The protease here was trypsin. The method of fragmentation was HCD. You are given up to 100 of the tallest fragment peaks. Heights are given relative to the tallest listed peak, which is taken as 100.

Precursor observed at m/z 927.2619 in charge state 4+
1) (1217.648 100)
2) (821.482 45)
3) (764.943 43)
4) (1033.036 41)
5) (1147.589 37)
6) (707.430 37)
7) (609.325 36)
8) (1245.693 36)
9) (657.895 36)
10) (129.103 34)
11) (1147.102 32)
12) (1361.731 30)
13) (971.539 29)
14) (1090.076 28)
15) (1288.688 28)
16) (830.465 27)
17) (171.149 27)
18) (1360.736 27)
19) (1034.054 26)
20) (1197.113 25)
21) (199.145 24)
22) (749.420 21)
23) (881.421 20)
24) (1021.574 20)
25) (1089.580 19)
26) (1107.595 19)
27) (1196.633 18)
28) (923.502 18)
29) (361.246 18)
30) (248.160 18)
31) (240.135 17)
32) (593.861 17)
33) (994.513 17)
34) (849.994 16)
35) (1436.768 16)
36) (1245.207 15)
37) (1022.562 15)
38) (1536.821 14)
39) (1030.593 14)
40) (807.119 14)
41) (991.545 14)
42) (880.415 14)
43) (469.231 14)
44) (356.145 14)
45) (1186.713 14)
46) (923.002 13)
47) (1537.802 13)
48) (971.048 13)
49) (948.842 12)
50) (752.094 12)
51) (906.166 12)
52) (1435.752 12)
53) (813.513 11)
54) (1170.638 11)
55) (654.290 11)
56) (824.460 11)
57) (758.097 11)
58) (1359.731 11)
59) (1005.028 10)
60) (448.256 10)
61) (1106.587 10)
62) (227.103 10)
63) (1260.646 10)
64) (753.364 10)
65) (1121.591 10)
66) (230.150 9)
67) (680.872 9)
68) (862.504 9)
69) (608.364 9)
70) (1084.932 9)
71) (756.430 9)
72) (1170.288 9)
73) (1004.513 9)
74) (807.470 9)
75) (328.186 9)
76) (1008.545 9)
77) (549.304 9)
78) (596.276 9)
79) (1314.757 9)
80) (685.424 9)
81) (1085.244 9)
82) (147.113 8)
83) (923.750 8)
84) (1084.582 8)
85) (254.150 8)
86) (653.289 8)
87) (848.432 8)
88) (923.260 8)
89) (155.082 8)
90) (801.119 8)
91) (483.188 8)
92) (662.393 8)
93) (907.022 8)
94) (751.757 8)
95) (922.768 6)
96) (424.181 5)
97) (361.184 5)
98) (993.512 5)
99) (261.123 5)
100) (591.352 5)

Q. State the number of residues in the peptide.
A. A total of 34 residues.

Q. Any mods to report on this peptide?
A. Nope.

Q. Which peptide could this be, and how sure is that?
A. VVEKKTKPYIQVDIGGGQTKTFAPEEISAMVLTK
Confidence: 0.99

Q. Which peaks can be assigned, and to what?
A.
y1	147.113
y2	248.160
y3	361.246
y5	591.352
y6	662.393
y7	749.420
y8	862.504
y9	991.545
y11	1217.648
y11(2+)	609.325
y12	1288.688
y13	1435.752
y14	1536.821
y19(2+)	1004.513
y20(2+)	1033.036
y21(2+)	1089.580
y22(2+)	1147.102
y23(2+)	1196.633
y24(2+)	1260.646
b2	199.145
b3	328.186
b6	685.424
b7	813.513
b10	1186.713
b10(2+)	593.861
b11	1314.757
b11(2+)	657.895
b12(2+)	707.430
b13(2+)	764.943
b14(2+)	821.482
b15(2+)	849.994
b17(2+)	907.022
b18(2+)	971.048
b19(2+)	1021.574
b23(2+)	1245.207
b23(3+)	830.465
b26(3+)	948.842
y1-H2O	129.103
y2-H2O	230.150
b13-NH3(2+)	756.430
a2	171.149
precursor-H2O(4+)	922.768
precursor-NH3(4+)	923.002
internal PE	227.103
internal PY	261.123
internal PEE	356.145
internal KTFA	448.256
internal PEEI	469.231
precursor-NH3(4+)+i	923.260
precursor-NH3(4+)+2i	923.502
precursor-NH3(4+)+3i	923.750
y21(2+)+i	1090.076

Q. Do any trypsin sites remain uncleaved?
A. Yes, 3; the enzyme did not cut after K4, K5 and K20.

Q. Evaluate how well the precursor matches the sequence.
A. The theoretical value, m/z 927.2588, yields a relative error of +3.3 ppm.